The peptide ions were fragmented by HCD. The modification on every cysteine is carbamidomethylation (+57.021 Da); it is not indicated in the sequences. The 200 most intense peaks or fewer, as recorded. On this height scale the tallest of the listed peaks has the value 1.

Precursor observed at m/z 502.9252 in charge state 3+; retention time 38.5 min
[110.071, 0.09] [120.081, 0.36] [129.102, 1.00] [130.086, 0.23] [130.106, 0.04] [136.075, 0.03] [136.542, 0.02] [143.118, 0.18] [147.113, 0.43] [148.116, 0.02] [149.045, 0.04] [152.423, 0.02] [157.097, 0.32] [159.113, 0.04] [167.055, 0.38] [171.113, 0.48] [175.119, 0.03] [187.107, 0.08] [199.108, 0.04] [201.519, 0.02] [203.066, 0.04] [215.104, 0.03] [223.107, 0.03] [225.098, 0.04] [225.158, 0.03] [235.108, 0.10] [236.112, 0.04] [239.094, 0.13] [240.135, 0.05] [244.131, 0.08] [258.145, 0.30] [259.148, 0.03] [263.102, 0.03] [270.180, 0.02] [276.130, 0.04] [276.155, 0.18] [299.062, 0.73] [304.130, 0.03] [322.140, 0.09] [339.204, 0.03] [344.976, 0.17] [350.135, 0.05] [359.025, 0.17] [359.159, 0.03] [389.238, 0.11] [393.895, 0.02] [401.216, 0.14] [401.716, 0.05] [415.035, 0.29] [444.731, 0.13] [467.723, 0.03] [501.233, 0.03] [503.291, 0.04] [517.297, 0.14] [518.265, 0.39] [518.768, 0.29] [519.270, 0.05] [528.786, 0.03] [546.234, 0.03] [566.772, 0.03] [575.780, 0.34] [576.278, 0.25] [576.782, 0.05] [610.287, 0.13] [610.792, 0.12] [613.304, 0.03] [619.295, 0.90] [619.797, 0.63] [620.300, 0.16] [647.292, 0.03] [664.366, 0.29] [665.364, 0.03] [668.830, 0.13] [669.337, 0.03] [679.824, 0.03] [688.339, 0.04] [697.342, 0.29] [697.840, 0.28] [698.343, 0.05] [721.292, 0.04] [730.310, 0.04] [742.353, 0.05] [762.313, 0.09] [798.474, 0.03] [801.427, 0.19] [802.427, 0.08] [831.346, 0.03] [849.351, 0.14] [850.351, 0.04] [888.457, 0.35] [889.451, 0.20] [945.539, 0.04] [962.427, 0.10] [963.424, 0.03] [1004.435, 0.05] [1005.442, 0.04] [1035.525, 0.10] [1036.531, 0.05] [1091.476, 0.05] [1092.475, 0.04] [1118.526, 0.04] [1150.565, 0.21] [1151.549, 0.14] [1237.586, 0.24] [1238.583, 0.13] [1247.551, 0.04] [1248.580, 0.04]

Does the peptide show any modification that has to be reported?
Affirmative: deamidation on N5.

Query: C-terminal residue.
K (lysine).

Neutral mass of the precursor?
The m/z less the proton mass (1.00728), all multiplied by 3, is 1505.754 Da.

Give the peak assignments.
110.071 (Imm-H) | 120.081 (Imm-F) | 129.102 (y1-H2O) | 130.086 (y1-NH3) | 130.106 (y1-H2O isotope) | 143.118 (a2) | 147.113 (y1) | 148.116 (y1 isotope) | 157.097 (int. GV) | 159.113 (int. VS-CO) | 171.113 (b2) | 187.107 (int. VS) | 203.066 (int. SN(deam)) | 225.098 (int. SH) | 235.108 (int. FS) | 236.112 (int. FS isotope) | 244.131 (int. GVS) | 258.145 (y2-H2O) | 259.148 (y2-H2O isotope) | 263.102 (int. N(deam)F) | 270.180 (b3) | 276.155 (y2) | 339.204 (b4-H2O) | 350.135 (int. SN(deam)F) | 359.159 (int. GVSN(deam)) | 389.238 (y3) | 401.216 (y6^2+) | 401.716 (y6^2+ isotope) | 444.731 (y7^2+) | 517.297 (y4) | 518.265 (y8^2+) | 518.768 (y8^2+ isotope) | 519.270 (y8^2+ 2nd isotope) | 566.772 (y9-H2O^2+) | 575.780 (y9^2+) | 576.278 (y9^2+ isotope) | 576.782 (y9^2+ 2nd isotope) | 610.287 (y10-H2O^2+) | 610.792 (y10-H2O^2+ isotope) | 619.295 (y10^2+) | 619.797 (y10^2+ isotope) | 620.300 (y10^2+ 2nd isotope) | 664.366 (y5) | 665.364 (y5 isotope) | 668.830 (y11^2+) | 669.337 (y11^2+ isotope) | 697.342 (y12^2+) | 697.840 (y12^2+ isotope) | 698.343 (y12^2+ 2nd isotope) | 801.427 (y6) | 802.427 (y6 isotope) | 888.457 (y7) | 1035.525 (y8) | 1036.531 (y8 isotope) | 1118.526 (b10) | 1237.586 (y10) | 1238.583 (y10 isotope)

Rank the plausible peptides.
LGVSN(deam)FSHFQIEK 99%

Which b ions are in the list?
b2, b3 and b10.

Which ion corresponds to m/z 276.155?
The ion y2 gives the peak at m/z 276.155; it corresponds to the last 2 residues (EK), charge 1+.

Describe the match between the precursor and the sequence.
That is an error of +1.5 ppm, since the calculated m/z is 502.9244.